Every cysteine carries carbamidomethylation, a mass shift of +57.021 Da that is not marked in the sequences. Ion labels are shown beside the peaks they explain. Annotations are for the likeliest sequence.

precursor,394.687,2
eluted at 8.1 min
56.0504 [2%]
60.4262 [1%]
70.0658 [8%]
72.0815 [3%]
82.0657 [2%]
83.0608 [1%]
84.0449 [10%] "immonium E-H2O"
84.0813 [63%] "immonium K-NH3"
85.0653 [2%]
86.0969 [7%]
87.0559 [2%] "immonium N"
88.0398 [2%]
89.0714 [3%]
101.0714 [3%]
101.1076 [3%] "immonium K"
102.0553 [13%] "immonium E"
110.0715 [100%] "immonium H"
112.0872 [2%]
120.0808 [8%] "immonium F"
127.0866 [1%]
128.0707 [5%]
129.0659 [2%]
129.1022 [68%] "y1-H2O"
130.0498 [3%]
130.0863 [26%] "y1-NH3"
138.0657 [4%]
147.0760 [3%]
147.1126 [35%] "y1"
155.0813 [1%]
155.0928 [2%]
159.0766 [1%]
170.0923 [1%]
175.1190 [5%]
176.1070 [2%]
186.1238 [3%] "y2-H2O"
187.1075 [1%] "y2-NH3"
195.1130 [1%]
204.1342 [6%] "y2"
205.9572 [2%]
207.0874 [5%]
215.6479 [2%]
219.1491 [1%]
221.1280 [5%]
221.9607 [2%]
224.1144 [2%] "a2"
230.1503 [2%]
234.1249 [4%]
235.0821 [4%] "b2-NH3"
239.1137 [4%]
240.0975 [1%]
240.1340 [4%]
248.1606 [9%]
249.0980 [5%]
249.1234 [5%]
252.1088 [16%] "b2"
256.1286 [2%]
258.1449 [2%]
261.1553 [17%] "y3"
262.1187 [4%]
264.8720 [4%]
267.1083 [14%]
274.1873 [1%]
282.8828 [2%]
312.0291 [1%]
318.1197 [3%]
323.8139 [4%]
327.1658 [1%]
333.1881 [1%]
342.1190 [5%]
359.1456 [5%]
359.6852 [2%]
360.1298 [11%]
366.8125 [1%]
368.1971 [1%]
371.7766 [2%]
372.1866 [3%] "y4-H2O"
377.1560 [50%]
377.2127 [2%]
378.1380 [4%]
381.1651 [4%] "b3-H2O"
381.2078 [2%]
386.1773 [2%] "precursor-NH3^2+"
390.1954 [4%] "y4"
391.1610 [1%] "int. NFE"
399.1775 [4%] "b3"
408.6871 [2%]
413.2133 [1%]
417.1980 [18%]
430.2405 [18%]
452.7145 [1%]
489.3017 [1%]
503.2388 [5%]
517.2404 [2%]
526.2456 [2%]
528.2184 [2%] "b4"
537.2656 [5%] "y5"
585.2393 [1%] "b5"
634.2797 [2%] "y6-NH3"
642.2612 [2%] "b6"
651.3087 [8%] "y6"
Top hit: HNFEGGK (99%)
Modified residues: none; Monoisotopic mass: 787.3613 Da; Share of listed intensity explained: 58%; Bonds covered: 6 of 6; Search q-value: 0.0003

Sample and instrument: Digest: trypsin. Fragmentation was carried out by HCD.